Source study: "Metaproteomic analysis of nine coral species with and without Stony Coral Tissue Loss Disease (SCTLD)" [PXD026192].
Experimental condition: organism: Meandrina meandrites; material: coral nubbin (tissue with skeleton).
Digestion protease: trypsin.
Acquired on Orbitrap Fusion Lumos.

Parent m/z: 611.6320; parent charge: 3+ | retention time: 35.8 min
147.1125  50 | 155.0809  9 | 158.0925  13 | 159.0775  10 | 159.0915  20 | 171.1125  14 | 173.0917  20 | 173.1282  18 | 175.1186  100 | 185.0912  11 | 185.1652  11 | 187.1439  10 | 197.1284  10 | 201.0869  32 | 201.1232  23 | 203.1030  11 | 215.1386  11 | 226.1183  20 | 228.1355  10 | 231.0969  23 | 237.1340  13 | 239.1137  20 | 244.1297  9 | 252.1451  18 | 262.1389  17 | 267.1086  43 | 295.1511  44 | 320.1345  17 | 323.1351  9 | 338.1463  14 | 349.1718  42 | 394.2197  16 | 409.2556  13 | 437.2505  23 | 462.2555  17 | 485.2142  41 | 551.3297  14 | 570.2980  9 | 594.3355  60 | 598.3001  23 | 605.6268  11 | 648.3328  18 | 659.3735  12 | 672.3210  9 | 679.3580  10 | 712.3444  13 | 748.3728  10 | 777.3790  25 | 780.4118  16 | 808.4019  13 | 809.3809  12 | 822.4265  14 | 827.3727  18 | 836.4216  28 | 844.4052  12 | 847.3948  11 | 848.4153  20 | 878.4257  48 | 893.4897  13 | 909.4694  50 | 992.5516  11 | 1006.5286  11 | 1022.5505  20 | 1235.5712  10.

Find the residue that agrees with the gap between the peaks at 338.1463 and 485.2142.
A residue mass of 147.0684, that of phenylalanine (F), matches the observed gap of 147.0679.

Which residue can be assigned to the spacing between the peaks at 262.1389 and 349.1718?
The distance between the peaks is 87.0329, which fits the residue mass of serine (S), 87.0320.

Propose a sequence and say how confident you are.
1. HEAFIDDKTQWISDK: 99%

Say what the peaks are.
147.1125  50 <y(1)> | 155.0809  9 <n/a> | 158.0925  13 <n/a> | 159.0775  10 <n/a> | 159.0915  20 <imm W> | 171.1125  14 <n/a> | 173.0917  20 <n/a> | 173.1282  18 <n/a> | 175.1186  100 <n/a> | 185.0912  11 <n/a> | 185.1652  11 <n/a> | 187.1439  10 <n/a> | 197.1284  10 <n/a> | 201.0869  32 <n/a> | 201.1232  23 <n/a> | 203.1030  11 <n/a> | 215.1386  11 <n/a> | 226.1183  20 <n/a> | 228.1355  10 <n/a> | 231.0969  23 <n/a> | 237.1340  13 <n/a> | 239.1137  20 <a(2)> | 244.1297  9 <y(2)-H2O> | 252.1451  18 <n/a> | 262.1389  17 <y(2)> | 267.1086  43 <b(2)> | 295.1511  44 <n/a> | 320.1345  17 <b(3)-H2O> | 323.1351  9 <n/a> | 338.1463  14 <b(3)> | 349.1718  42 <y(3)> | 394.2197  16 <n/a> | 409.2556  13 <n/a> | 437.2505  23 <n/a> | 462.2555  17 <y(4)> | 485.2142  41 <b(4)> | 551.3297  14 <n/a> | 570.2980  9 <n/a> | 594.3355  60 <n/a> | 598.3001  23 <b(5)> | 605.6268  11 <precursor-H2O+++> | 648.3328  18 <y(5)> | 659.3735  12 <n/a> | 672.3210  9 <n/a> | 679.3580  10 <n/a> | 712.3444  13 <n/a> | 748.3728  10 <y(12)++> | 777.3790  25 <b(13)-H2O++> | 780.4118  16 <n/a> | 808.4019  13 <n/a> | 809.3809  12 <n/a> | 822.4265  14 <n/a> | 827.3727  18 <n/a> | 836.4216  28 <n/a> | 844.4052  12 <n/a> | 847.3948  11 <n/a> | 848.4153  20 <y(14)++> | 878.4257  48 <n/a> | 893.4897  13 <n/a> | 909.4694  50 <n/a> | 992.5516  11 <n/a> | 1006.5286  11 <n/a> | 1022.5505  20 <n/a> | 1235.5712  10 <n/a>.

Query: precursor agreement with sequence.
Calc. m/z 611.6320, error +0.1 ppm.

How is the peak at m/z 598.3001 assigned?
The peak at m/z 598.3001 is assigned to b(5), which represents the first 5 residues (HEAFI), charge 1+.